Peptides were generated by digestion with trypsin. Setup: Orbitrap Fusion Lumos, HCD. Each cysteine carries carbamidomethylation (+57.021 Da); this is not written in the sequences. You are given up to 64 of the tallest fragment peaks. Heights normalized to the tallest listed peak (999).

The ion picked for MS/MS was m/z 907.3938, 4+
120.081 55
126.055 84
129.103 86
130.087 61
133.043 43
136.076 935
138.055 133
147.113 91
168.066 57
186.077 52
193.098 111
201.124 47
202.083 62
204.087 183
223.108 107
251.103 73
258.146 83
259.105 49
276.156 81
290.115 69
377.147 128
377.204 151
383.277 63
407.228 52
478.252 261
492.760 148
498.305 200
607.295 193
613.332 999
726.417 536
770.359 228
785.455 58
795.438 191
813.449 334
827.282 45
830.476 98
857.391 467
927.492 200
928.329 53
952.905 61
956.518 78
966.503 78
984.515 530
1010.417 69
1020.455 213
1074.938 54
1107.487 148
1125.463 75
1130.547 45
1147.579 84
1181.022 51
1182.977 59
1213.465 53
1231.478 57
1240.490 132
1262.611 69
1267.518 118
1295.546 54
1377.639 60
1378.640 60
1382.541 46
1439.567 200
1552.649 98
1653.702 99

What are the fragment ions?
y1 +K 147.113, y2 +E 276.156, y3 +T 377.204, y4 +T 478.252, y5 +E 607.295, y6 +Y 770.359, y7 +S 857.391, y8 +Y 1020.455, y9 +S 1107.487, y10 +C 1267.518, y11 +D 1382.541, y12 +G 1439.567, y13 +L 1552.649, y14 +T 1653.702, y17^2 +GGH 952.905, y18^2 +D 1010.417, y19^2 +E 1074.938, y20^2 +T 1125.463, y21^2 +D 1182.977, y22^2 +D 1240.490, b3 +RLL 383.277, b4 +D 498.305, b5 +D 613.332, b6 +I 726.417, b7 +S 813.449, b7^2 407.228, b8 +N 927.492, b9 +G 984.515, b9^2 492.760, b10 +Y 1147.579, b11 +D 1262.611, b12 +D 1377.639, y1-18 129.103, y1-17 130.087, y2-18 258.146, y22-18^2 1231.478, b7-18 795.438, b9-18 966.503, b10-17 1130.547, b24-17^2 1295.546, a7 785.455, a9 956.518, int. IS 201.124, int. SN 202.083, int. SY-28 223.108, int. SY 251.103, int. SNG 259.105, imm. C(cam) 133.043, imm. Y 136.076, b12 isotope 1378.640

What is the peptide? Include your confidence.
RLLDDISNGYDDTEDGGHTLGDCSYSYETTEK 99%

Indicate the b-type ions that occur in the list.
b3, b4, b5, b6, b7, b8, b9, b10, b11 and b12.